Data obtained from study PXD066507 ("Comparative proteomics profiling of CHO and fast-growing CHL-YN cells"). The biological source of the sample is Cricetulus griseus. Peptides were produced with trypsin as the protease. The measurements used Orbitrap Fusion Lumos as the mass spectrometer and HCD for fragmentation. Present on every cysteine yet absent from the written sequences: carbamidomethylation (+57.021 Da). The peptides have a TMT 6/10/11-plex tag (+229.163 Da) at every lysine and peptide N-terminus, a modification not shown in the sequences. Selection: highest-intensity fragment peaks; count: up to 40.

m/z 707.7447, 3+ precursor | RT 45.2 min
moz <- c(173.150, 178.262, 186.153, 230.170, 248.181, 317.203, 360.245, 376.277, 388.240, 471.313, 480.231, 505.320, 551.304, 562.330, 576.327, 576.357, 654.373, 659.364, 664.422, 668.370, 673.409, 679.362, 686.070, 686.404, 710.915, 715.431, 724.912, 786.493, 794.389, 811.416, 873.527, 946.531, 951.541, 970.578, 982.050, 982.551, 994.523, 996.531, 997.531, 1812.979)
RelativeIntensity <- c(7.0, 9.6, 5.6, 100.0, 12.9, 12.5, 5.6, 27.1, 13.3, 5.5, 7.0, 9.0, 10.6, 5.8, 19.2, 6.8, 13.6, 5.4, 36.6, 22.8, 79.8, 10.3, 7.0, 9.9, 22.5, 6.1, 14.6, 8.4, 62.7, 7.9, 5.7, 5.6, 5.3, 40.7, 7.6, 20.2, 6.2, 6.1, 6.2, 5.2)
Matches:
- SAYQDKPSLPAEK: 0.99
Calculated monoisotopic mass: 2120.2086 Da
Explained intensity: 73%
Backbone bonds with an ion: 12 of 12
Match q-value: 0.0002
Neutral mass: 2120.212 Da
Interpreted peaks: 230.170: tag ion, 673.409: y4, 794.389: b5, 970.578: y7, 664.422: y8++, 376.277: y1, 668.370: b8++, 576.327: b6++, 724.912: b9++, 388.240: b2, 317.203: b1, 551.304: b3, 679.362: b4, 505.320: y2, 786.493: y5, 576.357: y3, 873.527: y6, 360.245: a2, 659.364: b8-H2O++